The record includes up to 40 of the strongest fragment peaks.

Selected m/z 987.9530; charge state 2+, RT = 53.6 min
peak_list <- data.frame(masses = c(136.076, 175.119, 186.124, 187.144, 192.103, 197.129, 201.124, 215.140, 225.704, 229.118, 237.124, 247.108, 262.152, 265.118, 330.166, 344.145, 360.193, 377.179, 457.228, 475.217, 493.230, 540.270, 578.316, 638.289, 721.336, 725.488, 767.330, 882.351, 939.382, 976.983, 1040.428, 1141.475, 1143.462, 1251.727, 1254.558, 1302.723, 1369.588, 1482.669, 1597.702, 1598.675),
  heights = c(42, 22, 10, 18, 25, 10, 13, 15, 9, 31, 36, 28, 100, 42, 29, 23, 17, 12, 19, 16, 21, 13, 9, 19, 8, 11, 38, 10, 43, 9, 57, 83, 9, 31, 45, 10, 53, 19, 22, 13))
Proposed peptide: YTIDLDLTTGDENFDSR
Estimated probability: 0.99
Alternatives: none
Modifications: none; Theoretical neutral mass: 1973.8854 Da; Backbone bonds with an ion: 14 of 16; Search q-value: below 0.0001; Organism: Streptomyces peucetius; Order not fixed by the main ion series: Y1-T2, N13-F14
Labelled peaks: 136.076 is imm(Y), 175.119 is y1, 187.144 is internal TI-CO, 197.129 is internal TI-H2O, 201.124 is internal ID-CO, 215.140 is internal TI, 229.118 is internal ID, 237.124 is a2, 247.108 is b2-H2O, 262.152 is y2, 265.118 is b2, 330.166 is internal TID, 344.145 is internal DLD, 360.193 is b3-H2O, 377.179 is y3, 457.228 is internal IDLD, 475.217 is b4-H2O, 493.230 is b4, 638.289 is y5, 721.336 is b6, 767.330 is y6, 882.351 is y7, 939.382 is y8, 1040.428 is y9, 1141.475 is y10, 1254.558 is y11, 1369.588 is y12, 1482.669 is y13, 1597.702 is y14

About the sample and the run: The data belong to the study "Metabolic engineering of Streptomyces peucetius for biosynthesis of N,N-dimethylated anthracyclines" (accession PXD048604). Biological source: Streptomyces peucetius subsp. caesius. Enzyme: trypsin. For these measurements the instrument was Q Exactive HF and fragmentation was done by HCD.